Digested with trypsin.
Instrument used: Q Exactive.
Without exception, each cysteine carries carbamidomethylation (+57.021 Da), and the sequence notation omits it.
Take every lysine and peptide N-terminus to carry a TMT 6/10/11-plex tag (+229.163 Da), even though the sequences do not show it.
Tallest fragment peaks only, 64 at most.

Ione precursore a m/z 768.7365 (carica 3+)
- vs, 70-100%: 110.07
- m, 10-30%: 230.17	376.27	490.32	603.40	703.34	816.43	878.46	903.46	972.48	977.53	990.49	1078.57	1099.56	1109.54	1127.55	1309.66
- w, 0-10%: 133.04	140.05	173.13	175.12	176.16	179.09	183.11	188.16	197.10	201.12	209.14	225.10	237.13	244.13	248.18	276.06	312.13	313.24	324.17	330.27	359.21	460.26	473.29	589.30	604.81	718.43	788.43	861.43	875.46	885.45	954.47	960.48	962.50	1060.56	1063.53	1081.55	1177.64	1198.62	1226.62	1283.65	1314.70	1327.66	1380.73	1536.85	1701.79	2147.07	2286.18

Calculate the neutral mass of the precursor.
The expression (m/z − 1.00728) × 3 evaluates to 2303.188 Da.

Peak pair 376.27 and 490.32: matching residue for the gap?
The match is asparagine (N): gap 114.05, residue mass 114.04.

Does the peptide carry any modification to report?
No modification to report.

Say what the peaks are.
[(376.27, "y1"), (490.32, "y2"), (603.40, "y3"), (718.43, "y4"), (878.46, "y5"), (977.53, "y6"), (1078.57, "y7"), (1177.64, "y8"), (1314.70, "y9"), (359.21, "b1"), (460.26, "b2"), (589.30, "b3"), (703.34, "b4"), (816.43, "b5"), (903.46, "b6"), (990.49, "b7"), (1127.55, "b8"), (1226.62, "b9"), (1327.66, "b10"), (1701.79, "b13"), (473.29, "y2-NH3"), (861.43, "y5-NH3"), (1060.56, "y7-H2O"), (885.45, "b6-H2O"), (972.48, "b7-H2O"), (1109.54, "b8-H2O"), (604.81, "b9-H2O 2+"), (1309.66, "b10-H2O"), (788.43, "a5"), (875.46, "a6"), (962.50, "a7"), (1099.56, "a8"), (1198.62, "a9"), (173.13, "internal LS-CO"), (183.11, "internal LS-H2O"), (197.10, "internal SH-CO"), (201.12, "internal LS"), (209.14, "internal HV-CO"), (225.10, "internal SH"), (237.13, "internal HV"), (276.06, "internal CD"), (312.13, "internal SSH"), (324.17, "internal SHV"), (110.07, "immonium H"), (133.04, "immonium C(cam)"), (230.17, "cleaved tag")]

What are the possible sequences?
* ETENLSSHVTVCDINK (very high)